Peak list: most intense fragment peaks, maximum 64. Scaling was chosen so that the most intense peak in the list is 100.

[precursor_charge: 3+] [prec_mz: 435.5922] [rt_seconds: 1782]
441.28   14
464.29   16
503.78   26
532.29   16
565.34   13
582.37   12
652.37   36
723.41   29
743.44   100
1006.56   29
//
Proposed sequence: IGKPSVASTGLFK
Posterior probability: 0.90
Alternatives: none
Calculated monoisotopic mass: 1303.7500 Da
Precursor mass error: +3.7 ppm
Share of listed intensity explained: 55%
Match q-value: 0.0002
Stretches of unproven order: I1-K3, P4-V6, G10-K13
Annotation:
652.37: y6
1006.56: y10
723.41: y7
503.78: y10++
464.29: y4
565.34: y5
582.37: b6

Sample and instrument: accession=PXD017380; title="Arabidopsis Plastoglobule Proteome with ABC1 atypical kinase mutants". Sample: Arabidopsis thaliana. Experimental condition: strain: Col-0; time: 2.5 weeks growth; medium: soil, 16 hour photoperiod. The protease here was trypsin. Mass spectrometer used: Q Exactive.